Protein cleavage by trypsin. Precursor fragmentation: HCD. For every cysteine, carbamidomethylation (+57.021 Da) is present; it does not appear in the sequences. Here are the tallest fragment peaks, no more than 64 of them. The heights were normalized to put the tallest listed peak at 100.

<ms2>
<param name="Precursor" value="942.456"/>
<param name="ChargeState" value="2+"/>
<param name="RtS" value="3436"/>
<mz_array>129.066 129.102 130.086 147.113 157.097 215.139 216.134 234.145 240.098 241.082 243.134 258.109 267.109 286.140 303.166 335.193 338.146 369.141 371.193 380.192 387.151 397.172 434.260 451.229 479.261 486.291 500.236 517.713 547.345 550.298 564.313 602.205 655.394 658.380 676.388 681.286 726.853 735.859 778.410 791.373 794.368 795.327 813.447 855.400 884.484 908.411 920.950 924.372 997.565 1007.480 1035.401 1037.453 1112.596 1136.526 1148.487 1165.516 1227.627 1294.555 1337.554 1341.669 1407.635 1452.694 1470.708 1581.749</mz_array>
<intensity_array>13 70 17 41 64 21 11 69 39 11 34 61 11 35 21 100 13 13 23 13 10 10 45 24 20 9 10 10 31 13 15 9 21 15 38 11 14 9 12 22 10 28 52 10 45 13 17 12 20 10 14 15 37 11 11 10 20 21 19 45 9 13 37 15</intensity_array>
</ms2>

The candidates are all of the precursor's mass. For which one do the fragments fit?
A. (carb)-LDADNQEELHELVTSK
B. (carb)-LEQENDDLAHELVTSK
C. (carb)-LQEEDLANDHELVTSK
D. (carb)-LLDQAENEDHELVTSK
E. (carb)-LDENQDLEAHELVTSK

Answer: B ((carb)-LEQENDDLAHELVTSK).

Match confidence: 0.99
Fragment matches:
147.113,y1
234.145,y2
335.193,y3
434.260,y4
547.345,y5
676.388,y6
813.447,y7
884.484,y8
997.565,y9
1112.596,y10
1227.627,y11
1341.669,y12
1470.708,y13
735.859,y13++
157.097,b1
286.140,b2
1337.554,b11
130.086,y1-NH3
216.134,y2-H2O
658.380,y6-H2O
1452.694,y13-H2O
726.853,y13-H2O++
1581.749,y14-NH3
791.373,y14-NH3++
855.400,y15-H2O++
397.172,b3-NH3
129.102,a1
215.139,internal EL-CO
240.098,internal EQ-H2O
243.134,internal EL
258.109,internal EQ
267.109,internal HE
338.146,internal AHE
369.141,internal EQE-H2O
380.192,internal HEL
387.151,internal EQE
451.229,internal LAHE
479.261,internal HELV